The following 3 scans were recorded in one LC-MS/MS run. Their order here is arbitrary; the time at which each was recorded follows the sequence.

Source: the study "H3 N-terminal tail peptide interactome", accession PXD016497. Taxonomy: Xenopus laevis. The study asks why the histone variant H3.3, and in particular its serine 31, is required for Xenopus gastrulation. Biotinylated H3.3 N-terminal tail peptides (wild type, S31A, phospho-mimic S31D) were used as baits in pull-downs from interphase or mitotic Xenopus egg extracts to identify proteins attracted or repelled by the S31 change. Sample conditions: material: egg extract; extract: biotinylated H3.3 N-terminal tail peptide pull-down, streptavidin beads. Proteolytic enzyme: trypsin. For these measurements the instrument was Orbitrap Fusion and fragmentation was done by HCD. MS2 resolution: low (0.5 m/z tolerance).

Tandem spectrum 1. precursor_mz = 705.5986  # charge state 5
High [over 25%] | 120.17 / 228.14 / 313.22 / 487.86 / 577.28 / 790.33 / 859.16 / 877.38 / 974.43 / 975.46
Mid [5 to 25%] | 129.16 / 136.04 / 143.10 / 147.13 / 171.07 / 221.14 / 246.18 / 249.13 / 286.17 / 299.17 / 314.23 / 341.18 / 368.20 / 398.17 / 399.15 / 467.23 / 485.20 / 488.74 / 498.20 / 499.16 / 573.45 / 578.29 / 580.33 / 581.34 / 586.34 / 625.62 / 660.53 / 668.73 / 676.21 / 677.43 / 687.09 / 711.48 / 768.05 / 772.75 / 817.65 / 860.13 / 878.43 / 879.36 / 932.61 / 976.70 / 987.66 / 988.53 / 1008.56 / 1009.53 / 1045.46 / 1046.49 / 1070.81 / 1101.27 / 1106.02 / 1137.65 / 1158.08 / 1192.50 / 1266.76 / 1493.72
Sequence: IGGIGTVPVGRVETGVLKPGMIVTFAPSNVTTEVK - 0.99
Fragment matches: y1 +K = 147.13; y2 +V = 246.18; y5 +TTE = 577.28; y6 +V = 676.21; y7 +N = 790.33; y8 +S = 877.38; y9 +P = 974.43; y9++ = 487.86; y10 +A = 1045.46; y11 +F = 1192.50; y34+++ = 1137.65; b2 +IG = 171.07; b3 +G = 228.14; b4 +I = 341.18; b5 +G = 398.17; y1-H2O = 129.16; b7-H2O = 580.33; b26-H2O++ = 1266.76; a2 = 143.10; a4 = 313.22; b22+++ or y20+++ = 711.48; F immonium = 120.17; y5 13C = 578.29; y8 13C = 878.43; y9 13C = 975.46; y10 13C = 1046.49
RT (min): 83.4

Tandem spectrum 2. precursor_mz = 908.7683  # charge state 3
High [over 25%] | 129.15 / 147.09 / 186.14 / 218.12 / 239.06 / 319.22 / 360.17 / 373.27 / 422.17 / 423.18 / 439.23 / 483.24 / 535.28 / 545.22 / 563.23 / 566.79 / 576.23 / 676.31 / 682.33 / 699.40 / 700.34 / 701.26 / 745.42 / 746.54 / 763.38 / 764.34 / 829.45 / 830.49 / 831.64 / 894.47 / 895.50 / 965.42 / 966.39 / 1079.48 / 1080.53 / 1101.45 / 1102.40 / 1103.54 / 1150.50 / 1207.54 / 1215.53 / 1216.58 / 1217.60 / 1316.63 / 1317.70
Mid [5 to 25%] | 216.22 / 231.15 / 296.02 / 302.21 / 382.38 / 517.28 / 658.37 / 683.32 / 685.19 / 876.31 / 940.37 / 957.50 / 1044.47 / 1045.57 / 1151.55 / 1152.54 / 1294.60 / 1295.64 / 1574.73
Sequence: HTGPGILSMANAGSNTNGSQFFICTAK - 0.99
Fragment matches: y1 +K = 147.09; y2 +A = 218.12; y3 +T = 319.22; y4 +C = 422.17; y5 +I = 535.28; y6 +F = 682.33; y7 +F = 829.45; y8 +Q = 957.50; y9 +S = 1044.47; y10 +G = 1101.45; y11 +N = 1215.53; y12 +T = 1316.63; y15 +GSN = 1574.73; b2 +HT = 239.06; b3 +G = 296.02; b6 +PGI = 563.23; b7 +L = 676.31; b8 +S = 763.38; b8++ = 382.38; b9 +M = 894.47; b10 +A = 965.42; b10++ = 483.24; b11 +N = 1079.48; b12 +A = 1150.50; b12++ = 576.23; b13 +G = 1207.54; b14 +S = 1294.60; b23++ = 1152.54; y1-H2O = 129.15; y3-NH3 = 302.21; y5-H2O = 517.28; y8-NH3 = 940.37; b6-H2O = 545.22; b7-H2O = 658.37; b9-H2O or b19-NH3++ = 876.31; y4 13C = 423.18; y6 13C = 683.32; b9 13C = 895.50; b10 13C = 966.39; y10 13C = 1102.40; b12 13C = 1151.55; y11 13C = 1216.58; y12 13C = 1317.70
RT (min): 71.4

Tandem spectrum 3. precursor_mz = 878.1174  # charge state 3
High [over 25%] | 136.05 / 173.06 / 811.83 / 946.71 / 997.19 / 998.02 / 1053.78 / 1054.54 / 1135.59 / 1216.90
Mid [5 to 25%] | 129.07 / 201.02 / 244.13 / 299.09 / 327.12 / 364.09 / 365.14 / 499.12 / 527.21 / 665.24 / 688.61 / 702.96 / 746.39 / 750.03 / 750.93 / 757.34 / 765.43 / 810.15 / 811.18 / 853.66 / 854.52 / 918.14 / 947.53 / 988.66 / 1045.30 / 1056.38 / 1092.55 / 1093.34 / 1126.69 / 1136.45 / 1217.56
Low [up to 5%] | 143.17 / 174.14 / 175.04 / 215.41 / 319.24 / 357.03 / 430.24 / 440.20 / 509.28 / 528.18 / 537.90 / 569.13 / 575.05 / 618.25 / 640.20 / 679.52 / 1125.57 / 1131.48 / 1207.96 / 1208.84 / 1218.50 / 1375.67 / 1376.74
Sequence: SIYYITGESKDQVANSAFVERVR - 0.99
Fragment matches: y1 +R = 175.04; y3 +RV = 430.24; y12 = 1375.67; y12++ = 688.61; y14++ +KD = 810.15; y15++ +S = 853.66; y16++ +E = 918.14; y17++ +G = 946.71; y18++ +T = 997.19; y18+++ = 665.24; y19++ +I = 1053.78; y19+++ = 702.96; y20+++ +Y = 757.34; y21++ +Y = 1216.90; b2 +SI = 201.02; b3 +Y = 364.09; b4 +Y = 527.21; b5 +I = 640.20; y10-NH3 = 1131.48; b4-H2O = 509.28; b10-NH3 = 1125.57; a2 = 173.06; Y immonium = 136.05; b3 13C = 365.14; b4 13C = 528.18; y12 13C = 1376.74
RT (min): 49.6